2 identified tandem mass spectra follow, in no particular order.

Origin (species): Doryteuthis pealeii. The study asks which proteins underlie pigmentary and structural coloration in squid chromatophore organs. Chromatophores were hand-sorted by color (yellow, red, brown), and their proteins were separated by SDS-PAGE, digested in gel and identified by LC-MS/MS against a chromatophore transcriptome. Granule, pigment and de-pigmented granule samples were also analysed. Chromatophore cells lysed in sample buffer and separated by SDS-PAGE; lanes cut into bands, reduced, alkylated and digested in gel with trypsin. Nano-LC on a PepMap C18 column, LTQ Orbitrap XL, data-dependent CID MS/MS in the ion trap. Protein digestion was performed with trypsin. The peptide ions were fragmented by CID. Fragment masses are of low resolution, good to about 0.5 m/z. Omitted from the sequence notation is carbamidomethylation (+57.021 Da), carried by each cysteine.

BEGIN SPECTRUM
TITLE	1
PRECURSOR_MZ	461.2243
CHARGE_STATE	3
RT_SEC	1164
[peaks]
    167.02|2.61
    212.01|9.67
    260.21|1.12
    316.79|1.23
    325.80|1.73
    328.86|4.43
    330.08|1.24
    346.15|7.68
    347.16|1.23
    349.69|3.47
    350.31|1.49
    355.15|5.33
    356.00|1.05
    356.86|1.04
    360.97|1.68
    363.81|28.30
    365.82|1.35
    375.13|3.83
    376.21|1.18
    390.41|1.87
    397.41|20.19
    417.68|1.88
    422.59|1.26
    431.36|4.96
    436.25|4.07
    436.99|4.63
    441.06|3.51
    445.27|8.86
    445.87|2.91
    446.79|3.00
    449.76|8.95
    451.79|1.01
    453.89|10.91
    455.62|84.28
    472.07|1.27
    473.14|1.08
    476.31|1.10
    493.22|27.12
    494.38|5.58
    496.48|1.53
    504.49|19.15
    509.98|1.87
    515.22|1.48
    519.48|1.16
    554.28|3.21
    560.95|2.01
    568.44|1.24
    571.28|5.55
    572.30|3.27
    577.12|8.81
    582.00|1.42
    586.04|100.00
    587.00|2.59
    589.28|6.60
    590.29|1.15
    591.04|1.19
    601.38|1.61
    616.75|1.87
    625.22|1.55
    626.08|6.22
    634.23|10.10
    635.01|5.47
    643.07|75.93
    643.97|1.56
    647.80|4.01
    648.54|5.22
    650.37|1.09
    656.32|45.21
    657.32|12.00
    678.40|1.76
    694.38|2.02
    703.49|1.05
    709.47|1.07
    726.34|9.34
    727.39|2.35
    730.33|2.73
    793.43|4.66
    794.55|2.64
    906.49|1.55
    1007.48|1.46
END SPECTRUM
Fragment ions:
346.15 → y3 +NGR
493.22 → y4 +F
656.32 → y5 +Y
328.86 → y5^2
793.43 → y6 +H
397.41 → y6^2
453.89 → y7^2 +L
504.49 → y8^2 +T
586.04 → y9^2 +Y
643.07 → y10^2 +N
212.01 → b2 +PN
375.13 → b3 +Y
589.28 → b5 +TL
726.34 → b6 +H
363.81 → b6^2
445.27 → b7^2 +Y
571.28 → b5-18
436.25 → b7-18^2
634.23 → y10-17^2 or y10-18^2
455.62 → precursor-18^3
376.21 → b3 iso1
494.38 → y4 iso1
590.29 → b5 iso1
657.32 → y5 iso1
727.39 → b6 iso1
794.55 → y6 iso1
Peptide call: PNYTLHYFNGR
Probability correct: 0.99
Chemical formula: C64H88N18O17 | Theoretical neutral mass: 1380.6575 Da

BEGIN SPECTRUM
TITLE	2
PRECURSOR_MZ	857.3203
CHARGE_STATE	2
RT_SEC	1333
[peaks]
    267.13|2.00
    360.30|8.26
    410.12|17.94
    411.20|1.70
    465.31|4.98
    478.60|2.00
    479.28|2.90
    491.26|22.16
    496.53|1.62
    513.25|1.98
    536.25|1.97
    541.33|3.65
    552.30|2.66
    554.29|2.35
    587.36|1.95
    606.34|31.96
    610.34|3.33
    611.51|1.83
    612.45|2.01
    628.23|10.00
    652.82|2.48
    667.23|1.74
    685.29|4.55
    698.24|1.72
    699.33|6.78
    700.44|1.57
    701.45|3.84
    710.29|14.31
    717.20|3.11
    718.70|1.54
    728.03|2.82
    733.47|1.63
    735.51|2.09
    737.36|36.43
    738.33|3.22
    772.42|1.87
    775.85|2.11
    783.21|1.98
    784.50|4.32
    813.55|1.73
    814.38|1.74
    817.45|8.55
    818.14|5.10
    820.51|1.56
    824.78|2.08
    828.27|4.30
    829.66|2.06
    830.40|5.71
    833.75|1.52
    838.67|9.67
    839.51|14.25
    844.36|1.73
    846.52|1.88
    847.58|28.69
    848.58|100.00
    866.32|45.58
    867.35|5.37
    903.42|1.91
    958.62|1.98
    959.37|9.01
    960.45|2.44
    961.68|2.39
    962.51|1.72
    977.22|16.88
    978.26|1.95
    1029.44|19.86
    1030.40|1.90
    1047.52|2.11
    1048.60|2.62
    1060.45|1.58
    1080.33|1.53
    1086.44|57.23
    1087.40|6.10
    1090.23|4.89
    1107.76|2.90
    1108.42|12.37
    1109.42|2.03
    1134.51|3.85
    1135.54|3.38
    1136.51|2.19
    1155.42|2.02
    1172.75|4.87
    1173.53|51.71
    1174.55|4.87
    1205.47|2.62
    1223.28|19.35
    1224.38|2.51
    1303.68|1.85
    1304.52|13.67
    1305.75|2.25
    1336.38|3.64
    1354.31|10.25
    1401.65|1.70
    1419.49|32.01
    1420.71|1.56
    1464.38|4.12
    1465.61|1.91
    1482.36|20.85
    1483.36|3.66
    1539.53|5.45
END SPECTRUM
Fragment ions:
360.30 → y3 +QGR
491.26 → y4 +M
606.34 → y5 +D
737.36 → y6 +M
866.32 → y7 +Q[Deamidated]
1029.44 → y8 +Y
1086.44 → y9 +G
1173.53 → y10 +S
1304.52 → y11 +M
652.82 → y11^2
1419.49 → y12 +D
710.29 → y12^2
775.85 → y13^2 +M
410.12 → b3 +YMD
541.33 → b4 +M
628.23 → b5 +S
685.29 → b6 +G
977.22 → b8 +YQ[Deamidated]
1108.42 → b9 +M
1223.28 → b10 +D
1539.53 → b13 +MQG
1155.42 → y10-18
610.34 → b5-18
830.40 → b7-18
959.37 → b8-18
1205.47 → b10-18
1336.38 → b11-18
267.13 → a2
848.58 → precursor-18^2
411.20 → b3 iso1
738.33 → y6 iso1
867.35 → y7 iso1
978.26 → b8 iso1
1030.40 → y8 iso1
1087.40 → y9 iso1
1109.42 → b9 iso1
1174.55 → y10 iso1
1224.38 → b10 iso1
Peptide call: YMDMSGYQ[Deamidated]MDMQGR
Probability correct: 0.99
Chemical formula: C69H104N18O25S4 | Theoretical neutral mass: 1712.6303 Da